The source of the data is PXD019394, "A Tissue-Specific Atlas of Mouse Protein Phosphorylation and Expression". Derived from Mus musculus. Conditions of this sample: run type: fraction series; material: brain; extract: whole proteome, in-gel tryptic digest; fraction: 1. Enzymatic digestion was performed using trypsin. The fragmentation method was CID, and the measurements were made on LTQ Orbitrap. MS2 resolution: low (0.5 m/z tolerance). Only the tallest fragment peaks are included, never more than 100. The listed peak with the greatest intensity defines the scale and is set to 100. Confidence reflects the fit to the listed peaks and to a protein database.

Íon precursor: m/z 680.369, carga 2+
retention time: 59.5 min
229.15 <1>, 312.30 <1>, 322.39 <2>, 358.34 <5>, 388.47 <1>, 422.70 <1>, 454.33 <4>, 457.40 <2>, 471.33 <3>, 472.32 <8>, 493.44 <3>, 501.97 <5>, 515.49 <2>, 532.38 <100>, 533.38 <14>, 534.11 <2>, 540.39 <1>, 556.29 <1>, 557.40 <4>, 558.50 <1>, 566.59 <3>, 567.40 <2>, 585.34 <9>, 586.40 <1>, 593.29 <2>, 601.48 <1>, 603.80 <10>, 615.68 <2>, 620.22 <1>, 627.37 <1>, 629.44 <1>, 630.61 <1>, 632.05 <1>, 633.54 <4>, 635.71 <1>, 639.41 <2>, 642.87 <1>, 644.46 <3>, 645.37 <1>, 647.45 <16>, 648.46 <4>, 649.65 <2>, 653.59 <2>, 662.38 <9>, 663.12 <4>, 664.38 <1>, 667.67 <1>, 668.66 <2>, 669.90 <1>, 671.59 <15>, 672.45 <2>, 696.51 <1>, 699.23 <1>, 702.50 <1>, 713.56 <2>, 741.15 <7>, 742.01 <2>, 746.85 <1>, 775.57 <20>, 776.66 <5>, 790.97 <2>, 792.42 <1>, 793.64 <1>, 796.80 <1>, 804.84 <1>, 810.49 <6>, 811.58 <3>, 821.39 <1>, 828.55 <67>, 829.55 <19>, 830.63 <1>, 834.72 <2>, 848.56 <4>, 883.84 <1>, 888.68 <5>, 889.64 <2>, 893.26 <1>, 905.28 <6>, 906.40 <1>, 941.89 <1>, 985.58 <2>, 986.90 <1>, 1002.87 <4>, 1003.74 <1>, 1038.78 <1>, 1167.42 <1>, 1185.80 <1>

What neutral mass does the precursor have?
The expression (m/z − 1.00728) × 2 evaluates to 1358.723 Da.

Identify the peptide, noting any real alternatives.
DLTSDDQIVLLK [very likely]

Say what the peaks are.
- y4-H2O, 454.33
- y4 or y8++, 472.32
- b5, 532.38
- b5 13C, 533.38
- y10++, 566.59
- y5, 585.34
- y5 13C, 586.40
- b6, 647.45
- b6 13C, 648.46
- parent-H2O++, 671.59
- b7, 775.57
- b7 13C, 776.66
- y7, 828.55
- y7 13C, 829.55
- b8, 888.68
- b8 13C, 889.64

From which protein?
Vitamin D3 receptor (Vdr, P48281), residues 248 to 259.

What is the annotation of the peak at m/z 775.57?
m/z 775.57 is due to b7, that is, the first 7 residues (DLTSDDQ), charge 1+.